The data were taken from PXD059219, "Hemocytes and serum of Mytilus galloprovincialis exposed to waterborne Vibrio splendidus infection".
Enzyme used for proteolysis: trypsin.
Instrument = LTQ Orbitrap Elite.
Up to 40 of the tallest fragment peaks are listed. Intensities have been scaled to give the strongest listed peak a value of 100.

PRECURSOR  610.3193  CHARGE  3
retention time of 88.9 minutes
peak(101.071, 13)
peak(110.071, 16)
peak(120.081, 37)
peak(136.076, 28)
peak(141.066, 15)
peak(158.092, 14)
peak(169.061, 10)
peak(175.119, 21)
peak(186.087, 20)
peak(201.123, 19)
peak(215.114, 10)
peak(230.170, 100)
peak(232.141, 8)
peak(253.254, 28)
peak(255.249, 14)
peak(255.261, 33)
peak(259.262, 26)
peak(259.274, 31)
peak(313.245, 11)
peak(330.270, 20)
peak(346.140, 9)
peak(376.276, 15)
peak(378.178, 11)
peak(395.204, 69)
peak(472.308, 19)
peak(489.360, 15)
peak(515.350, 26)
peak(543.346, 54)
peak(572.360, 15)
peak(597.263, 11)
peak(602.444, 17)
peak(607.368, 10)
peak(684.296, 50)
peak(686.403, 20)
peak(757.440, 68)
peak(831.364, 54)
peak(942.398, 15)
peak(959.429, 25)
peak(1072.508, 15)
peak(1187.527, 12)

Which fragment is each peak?
Imm-Q 101.07
Imm-F 120.08
Imm-Y 136.08
a2 158.09
b2-NH3 169.06
y1 175.12
b2 186.09
y2-NH3 215.11
intact tag 230.17
y2 232.14
y3-NH3 378.18
y3 395.20
int(NK[TMT6plex]) 472.31
a3 515.35
b3 543.35
int(K[TMT6plex]VD) 572.36
y5 597.26
y6 684.30
int(NK[TMT6plex]VD) 686.40
b5 757.44
y7 831.36
y8-NH3 942.40
y8 959.43
y9 1072.51
y10 1187.53

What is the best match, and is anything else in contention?
ANK[TMT6plex]VDLQFSSDYGR - 0.99

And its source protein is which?
Reelin (MGAL_10B036590, A0A8B6HAQ7), residues 492 to 505.

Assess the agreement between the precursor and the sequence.
m/z calculated: 610.3179. Resulting error: +2.3 ppm.

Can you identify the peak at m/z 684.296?
The peak at m/z 684.296 is y6: the last 6 residues (SSDYGR), charge 1+.

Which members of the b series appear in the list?
b2, b3 and b5.